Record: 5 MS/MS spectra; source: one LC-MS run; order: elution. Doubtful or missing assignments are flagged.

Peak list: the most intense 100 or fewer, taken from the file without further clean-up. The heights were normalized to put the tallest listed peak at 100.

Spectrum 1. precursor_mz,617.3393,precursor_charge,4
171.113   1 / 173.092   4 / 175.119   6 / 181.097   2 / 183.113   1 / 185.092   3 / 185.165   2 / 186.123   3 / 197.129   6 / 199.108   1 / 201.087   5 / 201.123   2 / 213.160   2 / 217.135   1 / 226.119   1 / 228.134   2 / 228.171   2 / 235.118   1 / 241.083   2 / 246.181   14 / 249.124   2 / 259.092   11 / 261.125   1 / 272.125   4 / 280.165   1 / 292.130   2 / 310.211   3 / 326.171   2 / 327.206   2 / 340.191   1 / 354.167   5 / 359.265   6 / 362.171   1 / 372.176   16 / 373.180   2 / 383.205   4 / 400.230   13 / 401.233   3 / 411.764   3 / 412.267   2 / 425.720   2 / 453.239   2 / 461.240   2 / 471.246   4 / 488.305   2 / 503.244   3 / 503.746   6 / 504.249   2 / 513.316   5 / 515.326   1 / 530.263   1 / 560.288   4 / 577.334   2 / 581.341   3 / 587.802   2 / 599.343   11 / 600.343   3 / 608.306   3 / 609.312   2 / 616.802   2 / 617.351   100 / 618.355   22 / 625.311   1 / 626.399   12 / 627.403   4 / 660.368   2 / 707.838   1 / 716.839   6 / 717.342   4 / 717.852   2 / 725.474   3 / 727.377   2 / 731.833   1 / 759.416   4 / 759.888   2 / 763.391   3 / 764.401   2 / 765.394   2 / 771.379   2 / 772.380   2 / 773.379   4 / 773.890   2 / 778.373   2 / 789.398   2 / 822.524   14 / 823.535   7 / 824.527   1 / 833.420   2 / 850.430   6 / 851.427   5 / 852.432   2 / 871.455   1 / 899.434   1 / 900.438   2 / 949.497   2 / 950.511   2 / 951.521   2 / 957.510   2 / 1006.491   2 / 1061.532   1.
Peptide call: AEAAQKAGK[Carbamidomethyl]FDEEIVPVLIPQR (uncertain) / AEAAQK[Carbamidomethyl]AGKFDEEIVPVLIPQR (outside chance)
Annotated peaks, assuming the first: {"372.176": "int(EEI)", "822.524": "y7", "400.230": "y3", "626.399": "y5", "823.535": "y7+i", "716.839": "b13^2", "175.119": "y1", "354.167": "int(EEI-18)", "201.087": "b2", "513.316": "y4", "773.379": "b14^2", "272.125": "b3", "383.205": "y3-17", "717.342": "b13^2+i", "471.246": "int(EEIV)", "627.403": "y5+i", "173.092": "a2", "310.211": "int(IVP)", "725.474": "y6", "411.764": "y7^2", "401.233": "y3+i", "412.267": "y7^2+i", "587.802": "b11^2", "727.377": "b8", "373.180": "int(EEI)+i", "871.455": "b16^2", "707.838": "b13-18^2"}

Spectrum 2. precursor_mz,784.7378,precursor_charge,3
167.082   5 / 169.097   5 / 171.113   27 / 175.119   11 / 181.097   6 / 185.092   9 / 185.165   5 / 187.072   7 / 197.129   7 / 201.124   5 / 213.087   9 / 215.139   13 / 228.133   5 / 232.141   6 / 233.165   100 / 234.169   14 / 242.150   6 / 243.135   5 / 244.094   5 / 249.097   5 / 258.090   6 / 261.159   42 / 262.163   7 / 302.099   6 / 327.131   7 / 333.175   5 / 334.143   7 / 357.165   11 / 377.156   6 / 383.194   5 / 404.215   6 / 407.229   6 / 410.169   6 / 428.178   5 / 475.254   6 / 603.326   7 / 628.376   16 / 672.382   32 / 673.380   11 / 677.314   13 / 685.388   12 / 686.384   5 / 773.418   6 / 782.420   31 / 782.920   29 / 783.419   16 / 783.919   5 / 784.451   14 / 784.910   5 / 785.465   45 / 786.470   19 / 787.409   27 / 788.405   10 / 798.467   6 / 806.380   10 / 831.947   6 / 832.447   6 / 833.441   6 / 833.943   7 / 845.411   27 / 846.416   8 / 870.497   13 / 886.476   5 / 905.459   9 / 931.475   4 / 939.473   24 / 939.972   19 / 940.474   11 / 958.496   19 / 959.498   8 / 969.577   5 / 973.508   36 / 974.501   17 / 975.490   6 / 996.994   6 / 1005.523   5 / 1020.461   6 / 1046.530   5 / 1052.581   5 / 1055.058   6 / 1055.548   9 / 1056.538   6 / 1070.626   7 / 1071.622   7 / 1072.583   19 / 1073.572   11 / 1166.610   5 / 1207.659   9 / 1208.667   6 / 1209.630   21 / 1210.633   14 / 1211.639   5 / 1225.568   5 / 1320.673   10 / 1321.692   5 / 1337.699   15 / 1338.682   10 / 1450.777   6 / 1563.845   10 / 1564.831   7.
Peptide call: LGADGEFVPC[Carbamidomethyl]VHTVGKPLAAGEK (secure)
Annotated peaks: {"782.420": "y15^2", "782.920": "y15^2+i", "171.113": "b2", "939.473": "b18^2", "939.972": "b18^2+i", "783.419": "y15^2+2i", "870.497": "y9", "685.388": "y7", "940.474": "b18^2+2i", "1563.845": "y15", "1207.659": "y12", "1071.622": "y11+i", "1070.626": "y11", "242.150": "b3", "1208.667": "y12+i", "832.447": "y16^2+i", "404.215": "y4", "475.254": "y5", "773.418": "y15-18^2", "831.947": "y16^2", "333.175": "y3", "783.919": "y15^2+3i", "969.577": "y10"}

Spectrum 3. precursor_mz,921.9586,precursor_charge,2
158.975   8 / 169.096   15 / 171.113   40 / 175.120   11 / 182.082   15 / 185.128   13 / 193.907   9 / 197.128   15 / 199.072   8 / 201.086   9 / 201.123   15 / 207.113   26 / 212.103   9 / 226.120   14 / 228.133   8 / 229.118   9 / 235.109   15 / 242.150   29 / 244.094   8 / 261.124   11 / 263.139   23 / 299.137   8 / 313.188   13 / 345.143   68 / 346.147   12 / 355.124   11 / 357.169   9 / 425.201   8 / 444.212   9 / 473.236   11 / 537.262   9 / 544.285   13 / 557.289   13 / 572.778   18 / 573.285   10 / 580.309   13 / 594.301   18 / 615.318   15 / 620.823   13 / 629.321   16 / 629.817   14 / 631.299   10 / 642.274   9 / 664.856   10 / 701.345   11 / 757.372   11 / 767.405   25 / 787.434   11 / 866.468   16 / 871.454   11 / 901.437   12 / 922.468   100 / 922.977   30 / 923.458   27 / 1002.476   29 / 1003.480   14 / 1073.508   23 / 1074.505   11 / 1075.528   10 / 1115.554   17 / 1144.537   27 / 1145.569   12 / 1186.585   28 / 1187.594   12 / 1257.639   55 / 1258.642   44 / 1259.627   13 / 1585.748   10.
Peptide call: GIADSLSDKDIAAVAAYY (secure)
Annotated peaks: {"345.143": "y2", "1257.639": "b13", "1258.642": "b13+i", "171.113": "b2", "242.150": "b3", "1002.476": "b10", "1186.585": "b12", "1115.554": "b11", "629.321": "b13^2", "182.082": "y1", "1003.480": "b10+i", "629.817": "b13^2+i", "313.188": "int(AAVA)", "557.289": "b6", "1187.594": "b12+i", "346.147": "y2+i", "444.212": "b5"}

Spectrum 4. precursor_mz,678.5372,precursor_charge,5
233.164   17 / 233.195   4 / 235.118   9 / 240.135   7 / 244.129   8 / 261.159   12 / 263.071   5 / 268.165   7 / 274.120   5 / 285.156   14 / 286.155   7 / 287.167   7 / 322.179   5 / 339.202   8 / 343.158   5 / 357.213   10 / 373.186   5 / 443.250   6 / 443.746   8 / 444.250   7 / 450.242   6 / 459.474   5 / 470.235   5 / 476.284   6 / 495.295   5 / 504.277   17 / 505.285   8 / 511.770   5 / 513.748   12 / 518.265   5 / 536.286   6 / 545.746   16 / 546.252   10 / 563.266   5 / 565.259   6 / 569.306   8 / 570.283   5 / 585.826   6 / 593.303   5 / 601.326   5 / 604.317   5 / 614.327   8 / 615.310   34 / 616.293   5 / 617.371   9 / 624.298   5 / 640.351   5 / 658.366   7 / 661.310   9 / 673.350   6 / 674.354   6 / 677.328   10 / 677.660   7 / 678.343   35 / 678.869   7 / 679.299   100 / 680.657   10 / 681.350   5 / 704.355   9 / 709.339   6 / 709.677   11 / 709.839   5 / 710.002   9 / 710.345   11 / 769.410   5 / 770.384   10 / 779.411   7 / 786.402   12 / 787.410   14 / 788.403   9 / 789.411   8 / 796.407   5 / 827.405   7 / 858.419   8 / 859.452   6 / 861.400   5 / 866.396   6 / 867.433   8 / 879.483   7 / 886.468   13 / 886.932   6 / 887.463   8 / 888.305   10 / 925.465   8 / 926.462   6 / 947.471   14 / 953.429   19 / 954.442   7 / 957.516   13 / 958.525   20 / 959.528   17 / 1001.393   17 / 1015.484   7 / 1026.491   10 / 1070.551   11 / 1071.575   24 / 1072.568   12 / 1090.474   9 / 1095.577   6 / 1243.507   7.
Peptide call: DKLFIN[Deamidated]GSWVTPHGTGFIDVIHSATEDVM[Oxidation]GK (probable)
Annotated peaks: {"953.429": "y9", "504.277": "b4", "545.746": "y10^2", "513.748": "y10-64^2", "709.677": "y20^3", "1026.491": "y10-64", "546.252": "y10^2+i", "357.213": "b3", "1090.474": "y10", "617.371": "b5", "867.433": "y24^3", "244.129": "b2", "858.419": "b8-18", "339.202": "b3-18", "505.285": "b4+i", "1015.484": "y19^2", "476.284": "a4", "450.242": "y4", "565.259": "y5", "866.396": "y8", "709.339": "y13^2", "709.839": "y13^2+i", "373.186": "int(SWV)"}

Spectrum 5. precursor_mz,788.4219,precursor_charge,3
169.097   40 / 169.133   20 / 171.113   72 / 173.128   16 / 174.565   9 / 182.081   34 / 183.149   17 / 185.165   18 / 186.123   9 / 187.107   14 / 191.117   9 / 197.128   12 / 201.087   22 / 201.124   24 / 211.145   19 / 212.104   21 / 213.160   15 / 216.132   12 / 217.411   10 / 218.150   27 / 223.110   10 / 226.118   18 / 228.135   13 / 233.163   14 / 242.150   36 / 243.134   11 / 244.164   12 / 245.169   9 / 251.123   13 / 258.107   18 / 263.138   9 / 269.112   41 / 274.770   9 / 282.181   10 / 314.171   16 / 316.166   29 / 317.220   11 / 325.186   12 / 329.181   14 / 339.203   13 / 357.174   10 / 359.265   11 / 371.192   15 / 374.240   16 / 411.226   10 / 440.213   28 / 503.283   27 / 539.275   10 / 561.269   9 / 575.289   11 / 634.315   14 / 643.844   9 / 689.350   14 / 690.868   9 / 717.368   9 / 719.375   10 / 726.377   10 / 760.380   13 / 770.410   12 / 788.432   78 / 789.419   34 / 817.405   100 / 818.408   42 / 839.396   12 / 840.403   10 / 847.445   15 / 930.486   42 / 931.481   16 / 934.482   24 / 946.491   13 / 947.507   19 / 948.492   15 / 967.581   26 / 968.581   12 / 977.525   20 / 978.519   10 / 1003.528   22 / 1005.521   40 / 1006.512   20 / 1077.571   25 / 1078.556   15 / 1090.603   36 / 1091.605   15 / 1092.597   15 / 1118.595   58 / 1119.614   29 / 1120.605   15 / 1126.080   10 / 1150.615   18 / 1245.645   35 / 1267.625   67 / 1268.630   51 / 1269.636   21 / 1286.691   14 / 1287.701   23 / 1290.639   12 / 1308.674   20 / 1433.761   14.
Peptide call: LGAEVTVLEALPAFLGAADEGVAK with a sodium ion in place of a proton (+21.982 Da) (unlocalised) (probable)
Annotated peaks: {"817.405": "y9", "171.113": "b2", "1118.595": "b11", "818.408": "y9+i", "930.486": "y10", "1005.521": "b10", "242.150": "b3", "1245.645": "y13", "316.166": "int(PAF)", "218.150": "y2", "503.283": "y5", "1077.571": "y11", "934.482": "b9", "201.124": "y2-17", "977.525": "a10", "947.507": "y19^2", "258.107": "int(GAE)", "374.240": "y4", "847.445": "y17^2", "371.192": "b4", "1433.761": "b14", "1286.691": "b13", "689.350": "y7", "760.380": "y8", "228.135": "int(GVA)", "317.220": "y3", "539.275": "y11^2", "357.174": "int(GAEV)", "282.181": "int(ALP)"}

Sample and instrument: This sample is of Cupriavidus metallidurans CH34 origin. Ultrasonication, ultracentrifugation into soluble and membrane fractions, SP3 digestion with trypsin/Lys-C, C18 cleanup; 180 min nanoLC gradient, Orbitrap Exploris 480 with FAIMS, label-free. Conditions of this sample: medium: Tris-buffered mineral salt medium with sodium gluconate. The peptides result from digestion with trypsin. Tandem mass spectra were obtained on Orbitrap Exploris 480 by means of HCD fragmentation.